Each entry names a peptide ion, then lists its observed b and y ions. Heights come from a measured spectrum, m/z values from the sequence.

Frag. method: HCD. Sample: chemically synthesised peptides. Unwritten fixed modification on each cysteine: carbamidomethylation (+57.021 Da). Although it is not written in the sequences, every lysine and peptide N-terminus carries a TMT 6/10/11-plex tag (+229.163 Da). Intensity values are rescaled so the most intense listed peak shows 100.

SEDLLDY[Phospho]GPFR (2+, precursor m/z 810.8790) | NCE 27
175.119 | 24 (y1)
317.202 | 7 (b1)
446.245 | 14 (b2)
561.272 | 70 (b3)
674.356 | 10 (b4)
719.291 | 100 (y5)
787.440 | 16 (b5)
834.318 | 10 (y6)
902.467 | 91 (b6)
947.402 | 12 (y7)
1060.486 | 44 (y8)
1145.496 | 8 (b7)
1175.513 | 10 (y9)
1202.518 | 11 (b8)
1446.639 | 6 (b10)

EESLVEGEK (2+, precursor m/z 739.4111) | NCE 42
359.213 | 72 (b1)
376.276 | 77 (y1)
488.255 | 73 (b2)
505.318 | 12 (y2)
560.308 | 7 (y8(2+))
562.340 | 66 (y3)
575.287 | 100 (b3)
688.371 | 79 (b4)
691.382 | 40 (y4)
787.440 | 37 (b5)
790.451 | 22 (y5)
903.535 | 7 (y6)
916.482 | 23 (b6)
973.504 | 8 (b7)
990.567 | 9 (y7)
1102.547 | 8 (b8)
1119.609 | 5 (y8)

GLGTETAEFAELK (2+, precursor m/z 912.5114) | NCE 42
287.192 | 100 (b1)
376.276 | 90 (y1)
400.276 | 49 (b2)
457.297 | 43 (b3)
489.360 | 60 (y2)
558.345 | 41 (b4)
618.402 | 22 (y3)
687.387 | 72 (b5)
689.440 | 21 (y4)
788.435 | 55 (b6)
836.508 | 19 (y5)
859.472 | 44 (b7)
965.551 | 11 (y6)
988.515 | 80 (b8)
1036.588 | 6 (y7)
1135.583 | 25 (b9)
1137.635 | 8 (y8)
1206.620 | 14 (b10)
1266.678 | 2 (y9)
1335.663 | 12 (b11)
1424.747 | 2 (y11)

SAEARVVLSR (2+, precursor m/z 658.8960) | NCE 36
175.119 | 100 (y1)
262.151 | 11 (y2)
317.202 | 17 (b1)
372.714 | 5 (b5(2+))
375.235 | 8 (y3)
388.239 | 12 (b2)
400.759 | 29 (y7(2+))
465.280 | 4 (y8(2+))
471.782 | 12 (b7(2+))
474.303 | 8 (y4)
500.799 | 5 (y9(2+))
517.282 | 55 (b3)
528.324 | 16 (b8(2+))
571.840 | 32 (b9(2+))
573.372 | 10 (y5)
588.319 | 7 (b4)
744.420 | 8 (b5)
800.510 | 21 (y7)
843.489 | 3 (b6)
929.553 | 4 (y8)
942.557 | 7 (b7)
1000.590 | 4 (y9)
1055.641 | 7 (b8)
1142.673 | 52 (b9)

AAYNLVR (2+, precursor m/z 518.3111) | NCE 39
175.119 | 100 (y1)
274.187 | 6 (y2)
301.207 | 16 (b1)
372.244 | 22 (b2)
387.271 | 3 (y3)
501.314 | 2 (y4)
535.308 | 18 (b3)
649.351 | 49 (b4)
664.378 | 3 (y5)
735.415 | 8 (y6)
762.435 | 20 (b5)
861.503 | 6 (b6)